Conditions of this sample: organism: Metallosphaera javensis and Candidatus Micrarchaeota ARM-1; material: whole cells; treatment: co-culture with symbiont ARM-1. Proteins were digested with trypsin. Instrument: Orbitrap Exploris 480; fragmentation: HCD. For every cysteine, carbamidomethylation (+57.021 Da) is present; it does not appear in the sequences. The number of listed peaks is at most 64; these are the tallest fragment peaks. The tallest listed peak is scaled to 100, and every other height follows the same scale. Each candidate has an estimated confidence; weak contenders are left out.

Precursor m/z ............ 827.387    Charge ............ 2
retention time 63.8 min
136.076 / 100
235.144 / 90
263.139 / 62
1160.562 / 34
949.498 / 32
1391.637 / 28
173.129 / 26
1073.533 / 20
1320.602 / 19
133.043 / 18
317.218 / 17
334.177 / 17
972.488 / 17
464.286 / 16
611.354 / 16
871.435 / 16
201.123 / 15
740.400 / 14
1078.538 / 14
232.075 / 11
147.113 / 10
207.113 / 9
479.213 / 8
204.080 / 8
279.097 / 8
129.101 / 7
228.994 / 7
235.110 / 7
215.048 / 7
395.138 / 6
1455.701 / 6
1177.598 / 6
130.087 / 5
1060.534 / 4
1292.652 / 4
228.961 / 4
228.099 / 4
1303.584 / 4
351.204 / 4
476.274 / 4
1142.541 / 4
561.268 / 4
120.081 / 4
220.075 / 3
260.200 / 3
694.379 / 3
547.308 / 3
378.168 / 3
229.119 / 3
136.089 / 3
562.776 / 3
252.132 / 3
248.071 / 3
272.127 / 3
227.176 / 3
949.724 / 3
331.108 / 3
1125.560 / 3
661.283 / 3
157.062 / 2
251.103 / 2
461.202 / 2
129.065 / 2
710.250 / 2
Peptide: VYACSTTMEFFGLK
Est. probability: 99%
Calculated monoisotopic mass: 1652.7579 Da | Intensity explained: 71% | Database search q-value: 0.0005 | Precursor neutral mass: 1652.759 Da
Identified fragments:
136.076: immonium Y
235.144: a2+
263.139: b2+
1160.562: y10+
1391.637: y12+
1073.533: y9+
1320.602: y11+
133.043: immonium C(cam)
317.218: y3+
334.177: b3+
972.488: y8+
464.286: y4+
611.354: y5+
871.435: y7+
740.400: y6+
232.075: AC internal
147.113: y1+
204.080: AC-CO internal
129.101: y1-H2O+
395.138: YAC internal
130.087: y1-NH3+
1303.584: y11-NH3+
1142.541: y10-H2O+
120.081: immonium F
220.075: CS-CO internal
260.200: y2+
248.071: CS internal